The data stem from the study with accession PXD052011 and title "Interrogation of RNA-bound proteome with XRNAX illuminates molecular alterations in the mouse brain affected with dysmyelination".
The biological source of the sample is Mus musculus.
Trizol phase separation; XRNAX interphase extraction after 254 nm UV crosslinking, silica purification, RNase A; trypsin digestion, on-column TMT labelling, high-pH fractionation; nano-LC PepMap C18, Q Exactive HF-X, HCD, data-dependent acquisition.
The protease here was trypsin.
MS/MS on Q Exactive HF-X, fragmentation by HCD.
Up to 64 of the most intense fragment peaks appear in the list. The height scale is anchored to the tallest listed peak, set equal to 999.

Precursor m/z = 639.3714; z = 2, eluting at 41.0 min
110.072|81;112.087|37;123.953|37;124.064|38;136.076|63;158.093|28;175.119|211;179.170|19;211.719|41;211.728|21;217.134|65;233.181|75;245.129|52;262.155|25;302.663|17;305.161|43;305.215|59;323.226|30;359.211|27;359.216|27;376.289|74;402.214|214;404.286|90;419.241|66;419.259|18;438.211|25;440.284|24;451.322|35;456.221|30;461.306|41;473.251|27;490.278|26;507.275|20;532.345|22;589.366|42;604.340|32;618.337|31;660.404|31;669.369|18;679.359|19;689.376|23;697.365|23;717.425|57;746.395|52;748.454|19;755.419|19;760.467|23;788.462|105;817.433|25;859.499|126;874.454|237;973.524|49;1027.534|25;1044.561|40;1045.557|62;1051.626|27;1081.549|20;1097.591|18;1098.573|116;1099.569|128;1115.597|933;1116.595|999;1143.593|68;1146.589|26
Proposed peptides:
1) (tmtpro)-VGAGAGAAPFR | very strong, 99%
Modifications: a TMTpro tag on the N-terminus
Theoretical neutral mass: 1276.7213 Da
Precursor error: +5.5 ppm
Explained intensity: 33%
Bond coverage: 9 of 10
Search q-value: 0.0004
Source protein: RNA-binding protein 15 (Rbm15, Q0VBL3)
Precursor neutral mass: 1276.728 Da
Order taken from the database: P9-F10
Fragment ions: 175.119 [y1], 419.241 [y3], 490.278 [y4], 618.337 [y6], 689.376 [y7], 746.395 [y8], 817.433 [y9], 874.454 [y10], 404.286 [b1], 461.306 [b2], 532.345 [b3], 589.366 [b4], 660.404 [b5], 717.425 [b6], 788.462 [b7], 859.499 [b8], 158.093 [y1-17], 305.161 [y2-17], 402.214 [y3-17], 473.251 [y4-17], 376.289 [a1], 760.467 [a7], 112.087 [immonium R-17], 305.215 [cleaved tag]